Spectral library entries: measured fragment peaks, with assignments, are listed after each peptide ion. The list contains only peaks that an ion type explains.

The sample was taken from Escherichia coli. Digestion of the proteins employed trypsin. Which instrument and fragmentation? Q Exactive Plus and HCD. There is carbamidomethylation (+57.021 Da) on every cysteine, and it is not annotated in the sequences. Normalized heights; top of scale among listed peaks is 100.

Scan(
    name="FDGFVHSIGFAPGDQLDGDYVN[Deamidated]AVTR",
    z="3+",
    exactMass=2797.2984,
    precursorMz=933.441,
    m_z=[270.109,276.168,375.234,398.167,446.273,511.251,561.300,626.279,660.367,703.317,790.354,801.878,802.370,810.879,823.432,846.404,885.417,903.430,938.453,960.461,995.478,1079.525,1107.521,1110.505,1150.574,1160.557,1178.561,1223.594,1351.638,1447.652,1620.753],
    I=[35,13,13,45,29,13,26,25,26,12,11,9,13,72,33,10,16,17,16,14,59,8,36,94,8,12,100,36,7,8,12],
    assignment=["PGD internal","y2","y3","PGDQ internal","y4","PGDQL internal","y5","PGDQLD internal","y6","b6","b7","y15-18^2","y15-17^2","y15^2","y7","y16^2","b8-18","b8","y8","b9","y9","a10","b10","y10","a11","b11-18","b11","y11","y12","b14","y15"]
)
Posterior probability: 99%

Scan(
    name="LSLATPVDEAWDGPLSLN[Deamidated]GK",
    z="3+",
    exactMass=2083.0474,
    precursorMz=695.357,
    m_z=[159.091,173.128,201.123,204.134,245.076,268.165,272.159,296.196,302.110,312.154,316.113,319.160,355.196,365.211,373.209,385.243,413.202,432.244,441.197,468.280,486.291,512.234,519.276,583.303,632.359,698.317,729.412,786.432,883.449,901.458,908.466,979.504,997.516,1087.538],
    I=[100,12,18,30,15,8,9,24,9,25,12,63,25,15,10,8,9,23,21,25,15,23,42,9,12,14,34,85,11,69,9,14,9,26],
    assignment=["imm W","a2","b2","y2","DE internal","GPL internal","SLA internal","b3-18","WD internal","PVD internal","DEA internal","y3","GPLS internal","y7^2","SLAT internal","b4","TPVD internal","y4","PVDE internal","b5-18","b5","PVDEA internal","y5","PLSLN[Deamidated]G internal","y6","PVDEAW internal","y7","y8","y9-18","y9","b9-18","b10-18","b10","y10"]
)
Posterior probability: 99%

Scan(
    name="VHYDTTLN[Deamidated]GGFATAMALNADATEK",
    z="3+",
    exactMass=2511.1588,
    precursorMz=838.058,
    m_z=[230.077,237.135,258.144,377.203,400.198,448.240,530.240,563.267,616.276,634.304,680.812,681.304,699.307,716.328,717.322,725.335,731.324,748.346,812.393,830.402,861.430,932.467,945.422,1002.450,1059.474,1063.506,1134.543,1206.542,1235.589,1277.583,1449.657],
    I=[10,30,11,24,9,27,15,32,12,33,22,19,11,19,19,11,13,98,18,28,93,100,11,10,41,82,41,24,36,23,18],
    assignment=["N[Deamidated]GG internal","b2","y2-18","y3","b3","y4","b10^2","y5","b5","y6","b13-18^2","b13-17^2","b6-18","b14-18^2","b6","b14^2","y7-17","y7","b7-18","b7","y8","y9","b8","b9","b10","y10","y11","b11","y12","b12","b14"]
)
Posterior probability: 98%